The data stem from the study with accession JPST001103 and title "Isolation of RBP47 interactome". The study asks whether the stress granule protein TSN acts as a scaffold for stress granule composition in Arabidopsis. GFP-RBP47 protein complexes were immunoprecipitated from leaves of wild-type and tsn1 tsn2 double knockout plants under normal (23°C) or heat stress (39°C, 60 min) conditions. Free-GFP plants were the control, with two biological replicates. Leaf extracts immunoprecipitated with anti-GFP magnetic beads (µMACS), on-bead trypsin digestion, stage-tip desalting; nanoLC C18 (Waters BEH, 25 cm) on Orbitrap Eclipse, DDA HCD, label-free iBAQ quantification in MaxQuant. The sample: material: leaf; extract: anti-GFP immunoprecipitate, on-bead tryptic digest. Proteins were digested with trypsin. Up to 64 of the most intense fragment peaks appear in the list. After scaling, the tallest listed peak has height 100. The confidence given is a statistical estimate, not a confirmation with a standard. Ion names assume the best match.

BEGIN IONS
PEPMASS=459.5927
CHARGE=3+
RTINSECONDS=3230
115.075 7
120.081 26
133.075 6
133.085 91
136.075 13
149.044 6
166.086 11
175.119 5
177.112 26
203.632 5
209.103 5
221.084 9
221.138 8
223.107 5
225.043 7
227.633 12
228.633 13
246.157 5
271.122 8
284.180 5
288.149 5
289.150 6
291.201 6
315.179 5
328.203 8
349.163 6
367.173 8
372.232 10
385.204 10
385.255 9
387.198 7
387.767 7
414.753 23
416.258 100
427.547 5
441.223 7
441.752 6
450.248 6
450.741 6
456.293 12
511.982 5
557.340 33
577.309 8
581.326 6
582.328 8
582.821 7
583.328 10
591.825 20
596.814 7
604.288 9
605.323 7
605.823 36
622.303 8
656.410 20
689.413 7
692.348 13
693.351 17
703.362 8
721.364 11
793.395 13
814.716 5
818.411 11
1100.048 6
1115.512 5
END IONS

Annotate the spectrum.
175.119 is y1 +R, 385.255 is y3 +PL, 456.293 is y4 +A, 557.340 is y5 +T, 656.410 is y6 +V, 209.103 is b2 +AH, 367.173 is b4 +SA, 721.364 is b8, 349.163 is b4-H2O, 604.288 is b7-H2O

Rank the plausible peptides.
AHSAPGTVVTAPLR, firm, 99%

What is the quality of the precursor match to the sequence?
From the calculated m/z, 459.5930, an error of -0.7 ppm follows.

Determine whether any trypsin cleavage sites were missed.
Missed cleavages: none.

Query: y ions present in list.
y1, y3, y4, y5 and y6.